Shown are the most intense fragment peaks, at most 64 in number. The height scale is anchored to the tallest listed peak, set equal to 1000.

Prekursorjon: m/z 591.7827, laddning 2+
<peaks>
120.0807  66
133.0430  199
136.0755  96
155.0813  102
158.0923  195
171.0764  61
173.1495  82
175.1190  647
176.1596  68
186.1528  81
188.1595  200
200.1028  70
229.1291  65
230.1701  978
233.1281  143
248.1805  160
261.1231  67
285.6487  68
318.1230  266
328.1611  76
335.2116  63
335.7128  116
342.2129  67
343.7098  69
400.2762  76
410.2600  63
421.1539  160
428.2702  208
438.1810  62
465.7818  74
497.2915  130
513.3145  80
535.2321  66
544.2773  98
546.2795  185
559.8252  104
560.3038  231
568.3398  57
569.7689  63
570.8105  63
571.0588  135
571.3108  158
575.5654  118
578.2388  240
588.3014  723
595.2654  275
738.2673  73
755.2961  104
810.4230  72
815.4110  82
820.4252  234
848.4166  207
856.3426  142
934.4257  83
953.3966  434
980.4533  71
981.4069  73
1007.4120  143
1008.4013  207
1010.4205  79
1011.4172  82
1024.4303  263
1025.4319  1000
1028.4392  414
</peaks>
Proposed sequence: (tmt)-PTC(cam)PYC(cam)R
Probability correct: 98%
Other contenders: none
Chemical formula: C47[13C]4H80N13[15N]O14S2
Precursor mass error: -1.3 ppm
Bond coverage: 5 of 6
Protein: Glutaredoxin-1 (GLRX, P35754)
Protein positions: 21-27
Measured neutral mass: 1181.551 Da
Residues the ladder does not order: P4-Y5
Marked peaks: 133.0430 imm(C(cam)) | 136.0755 imm(Y) | 158.0923 y1-NH3 | 175.1190 y1 | 230.1701 cleaved tag | 318.1230 y2-NH3 | 400.2762 a2 | 410.2600 b2-H2O | 421.1539 int C(cam)PY | 428.2702 b2 | 560.3038 a3 | 578.2388 y4-NH3 | 588.3014 b3 | 595.2654 y4 | 738.2673 y5-NH3 | 755.2961 y5 | 820.4252 a5 | 848.4166 b5 | 856.3426 y6

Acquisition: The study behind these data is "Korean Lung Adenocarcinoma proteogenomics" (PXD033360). Biological source: Homo sapiens. Sample conditions: material: lung tissue; clinical group: never-smoker lung adenocarcinoma without EGFR or ALK alteration; extract: tryptic peptides, high-pH reversed-phase fraction, global proteome; fraction: 11. Proteins were cut into peptides with trypsin. Peptides were fragmented with HCD and the spectra were recorded on Q Exactive.